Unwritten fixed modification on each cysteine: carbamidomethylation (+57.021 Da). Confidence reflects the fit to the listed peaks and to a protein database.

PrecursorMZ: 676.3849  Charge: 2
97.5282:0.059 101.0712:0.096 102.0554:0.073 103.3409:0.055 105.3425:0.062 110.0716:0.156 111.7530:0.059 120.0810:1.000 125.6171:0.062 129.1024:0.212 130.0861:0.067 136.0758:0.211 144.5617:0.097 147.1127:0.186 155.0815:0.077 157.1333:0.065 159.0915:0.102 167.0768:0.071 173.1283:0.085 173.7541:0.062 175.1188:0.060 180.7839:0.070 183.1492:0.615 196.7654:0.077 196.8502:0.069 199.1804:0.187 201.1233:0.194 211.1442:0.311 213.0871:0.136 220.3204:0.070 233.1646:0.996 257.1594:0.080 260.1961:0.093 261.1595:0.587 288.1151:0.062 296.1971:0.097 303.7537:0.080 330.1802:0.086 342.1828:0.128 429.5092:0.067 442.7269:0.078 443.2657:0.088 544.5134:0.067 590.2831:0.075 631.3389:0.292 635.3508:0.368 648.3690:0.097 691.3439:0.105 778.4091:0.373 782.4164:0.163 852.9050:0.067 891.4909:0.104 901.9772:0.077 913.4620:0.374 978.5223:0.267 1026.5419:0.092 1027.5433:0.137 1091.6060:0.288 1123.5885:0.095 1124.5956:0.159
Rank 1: FILSLFGQDALK, probability 0.99
Precursor error: +0.4 ppm; Share of listed intensity explained: 48%; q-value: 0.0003; Observed mass: 1350.755 Da; Residues the ladder does not order: F1-I2, G7-A10
Annotated peaks:
- 147.1127: y1 +K
- 260.1961: y2 +L
- 631.3389: y6
- 778.4091: y7 +F
- 891.4909: y8 +L
- 978.5223: y9 +S
- 1091.6060: y10 +L
- 261.1595: b2 +FI
- 129.1024: y1-18
- 130.0861: y1-17
- 443.2657: b4-18
- 233.1646: a2
- 173.1283: int. LS-28
- 201.1233: int. LS
- 101.0712: imm Q
- 120.0810: imm F

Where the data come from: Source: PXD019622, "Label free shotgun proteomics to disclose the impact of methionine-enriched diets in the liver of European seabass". The material is from Dicentrarchus labrax. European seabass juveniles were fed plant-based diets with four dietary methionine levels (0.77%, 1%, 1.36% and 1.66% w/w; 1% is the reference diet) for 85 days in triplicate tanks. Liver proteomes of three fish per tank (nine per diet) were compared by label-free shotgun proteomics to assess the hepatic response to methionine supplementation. Sample details: material: liver; time: 85 days of feeding. Digested with trypsin. MS instrument: Q Exactive.